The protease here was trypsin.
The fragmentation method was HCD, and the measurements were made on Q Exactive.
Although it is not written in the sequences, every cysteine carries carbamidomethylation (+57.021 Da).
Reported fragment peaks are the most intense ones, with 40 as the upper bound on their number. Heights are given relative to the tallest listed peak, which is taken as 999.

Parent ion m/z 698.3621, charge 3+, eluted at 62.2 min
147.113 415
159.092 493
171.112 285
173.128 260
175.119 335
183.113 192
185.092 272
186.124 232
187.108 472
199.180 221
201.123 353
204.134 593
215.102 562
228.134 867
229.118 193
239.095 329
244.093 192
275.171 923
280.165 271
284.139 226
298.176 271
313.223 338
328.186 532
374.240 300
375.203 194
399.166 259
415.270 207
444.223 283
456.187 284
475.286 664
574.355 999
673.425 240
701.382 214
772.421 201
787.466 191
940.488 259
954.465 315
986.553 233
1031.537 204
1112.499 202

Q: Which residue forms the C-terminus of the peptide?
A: Lysine (K)

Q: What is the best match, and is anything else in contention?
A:
#1 LGGLFSFGPWDENVVTVAGK (prob. 99%)

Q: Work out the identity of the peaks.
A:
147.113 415 y1
159.092 493 Imm-W
171.112 285 b2
173.128 260 VT-CO internal
175.119 335 ?
183.113 192 VT-H2O internal
185.092 272 ?
186.124 232 y2-H2O
187.108 472 y2-NH3
199.180 221 ?
201.123 353 VT internal
204.134 593 y2
215.102 562 ?
228.134 867 b3
229.118 193 ?
239.095 329 ?
244.093 192 EN internal
275.171 923 y3
280.165 271 ?
284.139 226 PW internal
298.176 271 ?
313.223 338 ?
328.186 532 ?
374.240 300 y4
375.203 194 GGLF internal
399.166 259 PWD internal
415.270 207 ?
444.223 283 ?
456.187 284 GPWD internal
475.286 664 y5
574.355 999 y6
673.425 240 y7
701.382 214 ?
772.421 201 ?
787.466 191 y8
940.488 259 ?
954.465 315 ?
986.553 233 ?
1031.537 204 y10
1112.499 202 ?

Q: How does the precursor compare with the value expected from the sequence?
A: The computed m/z is 698.3616; the error is therefore +0.7 ppm.

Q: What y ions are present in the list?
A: y1, y2, y3, y4, y5, y6, y7, y8 and y10.